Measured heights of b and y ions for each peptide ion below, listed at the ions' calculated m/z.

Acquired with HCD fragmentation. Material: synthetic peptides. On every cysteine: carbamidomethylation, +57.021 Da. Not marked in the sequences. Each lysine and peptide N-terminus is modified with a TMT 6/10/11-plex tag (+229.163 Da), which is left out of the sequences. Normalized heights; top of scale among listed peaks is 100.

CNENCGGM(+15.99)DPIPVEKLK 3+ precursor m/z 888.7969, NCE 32
376.276 12 y1
390.201 4 b1
423.812 8 y3(2+)
488.334 5 y4(2+)
489.360 6 y2
504.244 5 b2
586.394 100 y6(2+)
633.286 6 b3
642.936 2 y7(2+)
691.463 88 y8(2+)
747.329 9 b4
748.976 3 y9(2+)
846.618 4 y3
907.360 7 b5
959.531 1 y13(2+)
964.381 6 b6
975.660 6 y4
1021.403 6 b7
1074.729 3 y5
1168.438 2 b8
1171.781 36 y6
1283.465 16 b9
1381.918 2 y8
1493.602 2 b11

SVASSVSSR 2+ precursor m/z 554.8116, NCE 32
175.119 92 y1
262.151 12 y2
317.202 46 b1
349.183 6 y3
416.271 35 b2
448.251 9 y4
487.308 27 b3
535.283 10 y5
574.340 34 b4
622.315 27 y6
661.372 100 b5
693.353 64 y7
760.440 86 b6
792.421 63 y8
847.472 85 b7
934.504 50 b8

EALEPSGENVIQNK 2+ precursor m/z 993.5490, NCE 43
359.213 87 b1
376.276 23 y1
430.250 100 b2
490.319 19 y2
543.334 45 b3
618.377 16 y3
672.377 39 b4
731.461 8 y4
769.429 2 b5
830.530 2 y5
856.461 2 b6
913.483 2 b7
944.573 1 y6
1042.525 3 b8
1156.568 5 b9
1255.637 2 b10
1314.721 2 y10

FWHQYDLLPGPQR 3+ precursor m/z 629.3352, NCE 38
175.119 9 y1
277.656 13 y5(2+)
350.692 17 b3(2+)
377.239 14 b1
400.230 5 y3
414.721 55 b4(2+)
457.252 12 y4
496.253 8 b5(2+)
553.766 99 b6(2+)
554.305 100 y5
563.318 18 b2
610.309 7 b7(2+)
667.389 11 y6
700.377 27 b3
780.473 12 y7
828.435 2 b4
895.500 10 y8
1058.563 9 y9
1106.526 3 b6
1186.621 2 y10

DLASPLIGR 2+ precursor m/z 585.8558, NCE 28
175.119 32 y1
232.140 11 y2
345.197 47 b1
458.281 24 b2
529.318 32 b3
555.361 22 y5
616.350 43 b4
642.393 20 y6
713.430 29 y7
826.487 100 b6
939.571 29 b7
996.593 26 b8

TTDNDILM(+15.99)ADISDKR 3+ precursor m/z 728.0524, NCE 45
175.119 22 y1
266.692 49 y2(2+)
324.206 4 y3(2+)
331.218 14 b1
367.722 2 y4(2+)
424.264 18 y5(2+)
432.266 9 b2
481.777 2 y6(2+)
517.296 2 y7(2+)
532.377 26 y2
547.292 36 b3
661.335 14 b4
734.436 5 y4
776.362 100 b5
847.520 12 y5
889.446 16 b6
962.547 4 y6
1002.531 7 b7
1033.584 4 y7